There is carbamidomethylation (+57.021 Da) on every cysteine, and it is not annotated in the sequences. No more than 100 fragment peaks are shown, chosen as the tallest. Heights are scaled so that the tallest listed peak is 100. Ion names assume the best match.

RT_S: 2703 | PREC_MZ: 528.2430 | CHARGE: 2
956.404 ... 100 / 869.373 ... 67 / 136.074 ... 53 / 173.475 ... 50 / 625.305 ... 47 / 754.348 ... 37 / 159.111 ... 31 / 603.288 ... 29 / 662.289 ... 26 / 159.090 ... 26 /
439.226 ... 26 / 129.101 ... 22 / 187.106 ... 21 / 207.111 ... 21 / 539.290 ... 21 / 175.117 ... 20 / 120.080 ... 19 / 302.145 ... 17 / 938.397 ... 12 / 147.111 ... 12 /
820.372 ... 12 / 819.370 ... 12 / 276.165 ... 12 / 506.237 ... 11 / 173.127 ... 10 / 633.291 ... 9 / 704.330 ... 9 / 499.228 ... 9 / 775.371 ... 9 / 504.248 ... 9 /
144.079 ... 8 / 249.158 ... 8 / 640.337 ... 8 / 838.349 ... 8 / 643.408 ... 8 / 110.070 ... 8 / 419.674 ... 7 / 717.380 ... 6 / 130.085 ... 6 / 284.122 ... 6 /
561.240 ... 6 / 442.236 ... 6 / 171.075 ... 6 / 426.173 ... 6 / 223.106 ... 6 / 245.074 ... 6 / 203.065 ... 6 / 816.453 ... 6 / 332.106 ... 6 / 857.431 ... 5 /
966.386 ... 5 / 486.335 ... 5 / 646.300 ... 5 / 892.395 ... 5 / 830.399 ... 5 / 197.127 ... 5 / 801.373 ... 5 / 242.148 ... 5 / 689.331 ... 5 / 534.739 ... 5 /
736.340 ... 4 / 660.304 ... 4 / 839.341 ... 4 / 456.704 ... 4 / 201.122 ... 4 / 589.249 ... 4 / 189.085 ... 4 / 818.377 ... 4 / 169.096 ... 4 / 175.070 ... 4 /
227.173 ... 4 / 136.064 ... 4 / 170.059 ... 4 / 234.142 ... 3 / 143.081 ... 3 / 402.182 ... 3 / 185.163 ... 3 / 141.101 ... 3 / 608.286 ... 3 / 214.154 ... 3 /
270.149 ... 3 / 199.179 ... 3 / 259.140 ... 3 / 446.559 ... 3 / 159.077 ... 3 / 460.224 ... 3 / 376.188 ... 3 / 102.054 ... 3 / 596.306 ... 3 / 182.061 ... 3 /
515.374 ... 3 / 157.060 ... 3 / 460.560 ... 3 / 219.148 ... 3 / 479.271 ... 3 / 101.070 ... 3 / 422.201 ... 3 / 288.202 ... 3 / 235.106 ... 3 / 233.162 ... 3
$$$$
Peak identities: immonium E at 102.054; immonium Y at 136.074; immonium W at 159.090; a(2) at 159.111; b(2)-H2O at 169.096; int. SD-CO at 175.070; y(1) at 175.117; b(2) at 187.106; int. SD at 203.065; int. DE at 245.074; y(2)-NH3 at 259.140; y(2) at 276.165; b(3)-H2O at 284.122; int. SDE at 332.106; y(3)-NH3 at 422.201; y(3) at 439.226; y(4) at 625.305; y(5)-H2O at 736.340; y(5) at 754.348; y(6) at 869.373; y(7)-H2O at 938.397; y(7) at 956.404
Peptide matches:
1. VSDEWYTR, 99%
PTMs: none
Chemical formula: C47H66N12O16
Theoretical neutral mass: 1054.4720 Da
Error: -0.5 ppm
Share of listed intensity explained: 46%
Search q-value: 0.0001
Measured neutral mass: 1054.471 Da
Order not fixed by the main ion series: none

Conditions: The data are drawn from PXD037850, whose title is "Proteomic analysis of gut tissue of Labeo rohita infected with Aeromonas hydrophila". The sample was taken from Labeo rohita. Sample details: material: intestine tissue; treatment: vehicle (PBS injection); time: 48 hours post infection. The protease here was trypsin. Measured on Orbitrap Fusion (HCD).